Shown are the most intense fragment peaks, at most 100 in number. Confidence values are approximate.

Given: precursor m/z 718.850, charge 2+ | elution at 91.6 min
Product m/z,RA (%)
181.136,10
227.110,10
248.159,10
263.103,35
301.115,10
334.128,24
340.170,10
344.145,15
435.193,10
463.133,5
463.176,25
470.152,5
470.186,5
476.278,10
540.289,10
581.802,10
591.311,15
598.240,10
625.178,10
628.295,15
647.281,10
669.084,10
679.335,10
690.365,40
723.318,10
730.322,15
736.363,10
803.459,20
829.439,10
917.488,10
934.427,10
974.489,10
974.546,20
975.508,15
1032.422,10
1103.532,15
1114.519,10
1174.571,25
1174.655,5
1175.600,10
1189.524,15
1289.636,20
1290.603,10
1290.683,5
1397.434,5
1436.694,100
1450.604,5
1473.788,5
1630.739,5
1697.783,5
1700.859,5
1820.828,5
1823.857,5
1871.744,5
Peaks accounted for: y2 (248.159), b2 (263.103), internal EGN (301.115), internal VDE (344.145), b4 (463.176), y4 (476.278), y6 (690.365), y7 (803.459), y8 (917.488), b11 (1189.524), y12 (1289.636), b12 (1290.603), prec (1436.694)
Proposed sequence: FDAEGNLVDEVTK (99%)
Mods: none; Formula: C62H97N15O24; Monoisotopic mass: 1435.6831 Da; Matched intensity: 44%; Cleavages seen: 9 of 12; Measured neutral mass: 1435.685 Da; Residues the ladder does not order: A3-E4, V8-D9, E10-V11

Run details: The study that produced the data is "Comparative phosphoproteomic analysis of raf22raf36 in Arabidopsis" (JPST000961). Derived from Arabidopsis thaliana. Phosphopeptide-enriched protein digests from Arabidopsis plants analysed by LC-MS/MS on a TripleTOF 5600. Cleaved with trypsin. Tandem mass spectra were obtained on TripleTOF 5600.